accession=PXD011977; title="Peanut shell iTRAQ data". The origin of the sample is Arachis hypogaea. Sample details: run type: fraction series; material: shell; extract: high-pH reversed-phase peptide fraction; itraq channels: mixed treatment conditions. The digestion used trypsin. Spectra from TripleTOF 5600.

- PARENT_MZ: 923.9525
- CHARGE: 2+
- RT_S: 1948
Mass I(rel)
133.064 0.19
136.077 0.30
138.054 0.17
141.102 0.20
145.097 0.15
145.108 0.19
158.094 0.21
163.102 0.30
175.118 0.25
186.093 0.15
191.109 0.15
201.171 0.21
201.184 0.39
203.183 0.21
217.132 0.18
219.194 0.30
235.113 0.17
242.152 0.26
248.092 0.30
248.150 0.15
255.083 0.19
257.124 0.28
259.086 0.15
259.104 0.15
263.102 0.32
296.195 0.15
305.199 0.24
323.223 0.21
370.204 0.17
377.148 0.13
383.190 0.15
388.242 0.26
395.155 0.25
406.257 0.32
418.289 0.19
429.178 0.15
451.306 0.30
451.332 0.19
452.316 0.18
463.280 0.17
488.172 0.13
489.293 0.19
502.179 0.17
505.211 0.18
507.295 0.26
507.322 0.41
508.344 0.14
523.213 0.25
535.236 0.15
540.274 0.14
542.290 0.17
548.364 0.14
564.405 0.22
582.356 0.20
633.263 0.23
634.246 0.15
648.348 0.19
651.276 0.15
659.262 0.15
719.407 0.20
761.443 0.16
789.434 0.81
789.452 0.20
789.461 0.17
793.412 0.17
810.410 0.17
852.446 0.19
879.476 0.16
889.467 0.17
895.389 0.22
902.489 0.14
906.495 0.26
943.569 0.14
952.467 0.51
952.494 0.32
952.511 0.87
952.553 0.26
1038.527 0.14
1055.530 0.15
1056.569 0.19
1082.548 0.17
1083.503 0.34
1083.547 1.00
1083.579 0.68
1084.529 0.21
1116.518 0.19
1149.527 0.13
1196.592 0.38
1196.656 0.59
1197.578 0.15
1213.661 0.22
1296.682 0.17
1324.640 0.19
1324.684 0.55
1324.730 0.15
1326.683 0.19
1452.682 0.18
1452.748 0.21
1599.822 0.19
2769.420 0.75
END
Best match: [iTRAQ8plex]-TTPNAYMLQQFDN
Reliability: 0.99
Formula: C74[13C]7H123N20[15N]O26S
Cleavages seen: 8 of 12
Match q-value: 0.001
Residues whose order the peaks leave open: T2-A5, D12-N13
Peak annotations:
248.09,y2
395.16,y3
523.21,y4
651.28,y5
895.39,y7
406.26,b1
789.43,b5
952.51,b6
1083.55,b7
1324.68,b9
1452.75,b10
1599.82,b11
377.15,y3-H2O
505.21,y4-H2O
633.26,y5-H2O
634.25,y5-NH3
489.29,b2-H2O
761.44,a5
136.08,imm(Y)